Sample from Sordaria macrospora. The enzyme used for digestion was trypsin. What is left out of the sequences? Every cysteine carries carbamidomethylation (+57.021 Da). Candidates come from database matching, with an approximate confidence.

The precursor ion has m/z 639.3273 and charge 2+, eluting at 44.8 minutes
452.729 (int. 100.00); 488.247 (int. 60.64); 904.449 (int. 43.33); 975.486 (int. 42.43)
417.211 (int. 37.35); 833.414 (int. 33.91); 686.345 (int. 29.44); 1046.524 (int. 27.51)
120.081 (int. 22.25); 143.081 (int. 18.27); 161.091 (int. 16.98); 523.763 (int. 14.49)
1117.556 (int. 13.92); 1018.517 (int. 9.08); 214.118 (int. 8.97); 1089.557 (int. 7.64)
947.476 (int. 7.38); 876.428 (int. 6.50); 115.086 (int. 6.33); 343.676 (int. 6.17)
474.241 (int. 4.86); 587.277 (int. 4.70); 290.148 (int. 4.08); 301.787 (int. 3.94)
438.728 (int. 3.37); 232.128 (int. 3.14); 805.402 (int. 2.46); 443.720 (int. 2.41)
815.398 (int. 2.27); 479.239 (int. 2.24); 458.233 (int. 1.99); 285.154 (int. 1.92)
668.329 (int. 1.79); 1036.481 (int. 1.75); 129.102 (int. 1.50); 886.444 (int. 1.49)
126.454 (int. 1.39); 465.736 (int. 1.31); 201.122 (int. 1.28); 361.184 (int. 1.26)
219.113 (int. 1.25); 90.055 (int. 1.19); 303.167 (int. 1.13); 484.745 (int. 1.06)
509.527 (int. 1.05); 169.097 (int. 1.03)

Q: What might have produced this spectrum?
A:
- RTAEEVFAAAAAA (confidence 99%)

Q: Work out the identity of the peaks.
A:
452.729	b8²⁺
488.247	b9²⁺
904.449	b8
975.486	b9
417.211	b7²⁺
833.414	b7
686.345	b6
1046.524	b10
120.081	immonium F
143.081	y2-H2O
161.091	y2
523.763	b10²⁺
1117.556	b11
214.118	y3-H2O
343.676	b6²⁺
587.277	b5
290.148	internal-FAA
232.128	y3
443.720	b8-H2O²⁺
815.398	b7-H2O
479.239	b9-H2O²⁺
458.233	b4
285.154	y4-H2O
668.329	b6-H2O
886.444	b8-H2O
361.184	internal-FAAA
219.113	internal-FA
90.055	y1
303.167	y4